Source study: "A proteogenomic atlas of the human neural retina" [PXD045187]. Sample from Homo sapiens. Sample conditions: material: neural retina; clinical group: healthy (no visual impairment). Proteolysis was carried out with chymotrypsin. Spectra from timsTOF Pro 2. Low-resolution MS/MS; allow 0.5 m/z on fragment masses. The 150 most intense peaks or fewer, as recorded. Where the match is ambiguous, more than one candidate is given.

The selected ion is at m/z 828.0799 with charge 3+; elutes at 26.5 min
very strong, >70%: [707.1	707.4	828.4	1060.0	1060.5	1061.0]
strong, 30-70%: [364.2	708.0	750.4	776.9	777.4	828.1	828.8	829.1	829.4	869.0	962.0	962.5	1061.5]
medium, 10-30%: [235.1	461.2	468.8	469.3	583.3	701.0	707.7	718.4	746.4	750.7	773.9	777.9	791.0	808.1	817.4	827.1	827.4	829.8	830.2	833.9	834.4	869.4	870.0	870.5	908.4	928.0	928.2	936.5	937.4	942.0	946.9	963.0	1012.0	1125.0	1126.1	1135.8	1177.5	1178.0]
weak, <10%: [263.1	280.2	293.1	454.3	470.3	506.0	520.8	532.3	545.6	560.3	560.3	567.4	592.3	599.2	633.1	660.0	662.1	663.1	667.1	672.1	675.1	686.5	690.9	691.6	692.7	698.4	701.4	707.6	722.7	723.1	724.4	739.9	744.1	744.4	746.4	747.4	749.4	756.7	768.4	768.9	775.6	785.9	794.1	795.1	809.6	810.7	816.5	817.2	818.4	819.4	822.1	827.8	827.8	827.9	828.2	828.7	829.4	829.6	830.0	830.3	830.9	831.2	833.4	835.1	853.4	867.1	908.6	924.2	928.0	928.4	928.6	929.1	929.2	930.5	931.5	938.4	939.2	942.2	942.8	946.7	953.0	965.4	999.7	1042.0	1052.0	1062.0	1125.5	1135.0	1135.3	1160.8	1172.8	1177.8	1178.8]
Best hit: AYEPVWAIGTGKTATPQQAQEVH
Assignment confidence: 90%
Alternative assignments: none
Modified residues: none
Elemental formula: C111H168N30O35
Calculated mass: 2481.2288 Da
Precursor error: -4.4 ppm
Share of listed intensity explained: 25%
Bond coverage: 9 of 22
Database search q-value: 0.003
From protein: Triosephosphate isomerase (TPI1, P60174)
Organism: Homo sapiens
Order not shown by the fragments: A1-Y2, G9-T15, P16-Q18, A19-H23
Assignments:
- 1060.0: y20++
- 707.4: y20+++
- 750.4: y21+++
- 869.0: y17++
- 962.5: y18++
- 364.2: b3+
- 776.9: y15++
- 746.4: b6+
- 936.5: y8+
- 817.4: b7+
- 583.3: y5+
- 235.1: b2+
- 1125.0: y21++
- 461.2: b4+
- 937.4: y8+ iso1
- 773.9: b15++
- 818.4: b7+ iso1
- 833.4: y16++
- 560.3: b5+
- 930.5: b8+